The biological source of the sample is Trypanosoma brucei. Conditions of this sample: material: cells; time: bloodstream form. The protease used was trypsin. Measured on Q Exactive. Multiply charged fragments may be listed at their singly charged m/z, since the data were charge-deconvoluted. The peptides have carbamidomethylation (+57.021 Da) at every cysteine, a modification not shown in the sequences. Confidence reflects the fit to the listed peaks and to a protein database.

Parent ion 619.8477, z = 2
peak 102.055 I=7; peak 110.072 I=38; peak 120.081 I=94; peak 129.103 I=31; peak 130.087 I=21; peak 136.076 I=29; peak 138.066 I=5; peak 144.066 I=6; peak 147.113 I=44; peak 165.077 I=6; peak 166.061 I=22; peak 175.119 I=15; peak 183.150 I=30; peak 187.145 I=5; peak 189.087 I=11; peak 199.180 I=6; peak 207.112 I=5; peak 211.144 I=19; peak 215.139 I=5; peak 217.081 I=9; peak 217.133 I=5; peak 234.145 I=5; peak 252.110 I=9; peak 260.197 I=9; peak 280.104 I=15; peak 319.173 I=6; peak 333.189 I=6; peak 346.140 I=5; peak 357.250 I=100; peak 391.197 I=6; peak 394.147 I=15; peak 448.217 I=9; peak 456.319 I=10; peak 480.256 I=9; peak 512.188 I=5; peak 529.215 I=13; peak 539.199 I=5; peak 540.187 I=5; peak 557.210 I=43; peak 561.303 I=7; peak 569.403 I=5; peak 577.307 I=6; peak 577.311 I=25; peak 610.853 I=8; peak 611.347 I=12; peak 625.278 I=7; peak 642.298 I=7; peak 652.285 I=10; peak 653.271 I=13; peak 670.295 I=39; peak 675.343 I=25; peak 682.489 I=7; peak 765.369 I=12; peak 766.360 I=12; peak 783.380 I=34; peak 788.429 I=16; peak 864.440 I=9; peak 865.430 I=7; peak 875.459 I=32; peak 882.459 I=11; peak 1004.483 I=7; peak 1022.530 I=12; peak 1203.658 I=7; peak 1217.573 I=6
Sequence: (+27.99)-HNNYILVPIK
Estimated confidence: 90%
Modified residues: formylation on the N-terminus | Monoisotopic mass: 1237.6819 Da | Error: -0.9 ppm | Matched intensity: 60% | Bond coverage: 9 of 9 | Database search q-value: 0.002 | Protein: ATP-dependent 6-phosphofructokinase (pfk, O15648) | Precursor neutral mass: 1237.681 Da | Residues whose order the peaks leave open: none
Assignments: 147.113 (y1+) | 260.197 (y2+) | 357.250 (y3+) | 456.319 (y4+) | 569.403 (y5+) | 682.489 (y6+) | 166.061 (b1+) | 280.104 (b2+) | 394.147 (b3+) | 557.210 (b4+) | 670.295 (b5+) | 783.380 (b6+) | 129.103 (y1-H2O+) | 130.087 (y1-NH3+) | 539.199 (b4-H2O+) | 540.187 (b4-NH3+) | 652.285 (b5-H2O+) | 653.271 (b5-NH3+) | 765.369 (b6-H2O+) | 766.360 (b6-NH3+) | 864.440 (b7-H2O+) | 138.066 (a1+) | 252.110 (a2+) | 529.215 (a4+) | 642.298 (a5+) | 183.150 (int(PI-CO)) | 211.144 (int(PI)) | 391.197 (int(NYI)) | 110.072 (imm H) | 136.076 (imm Y)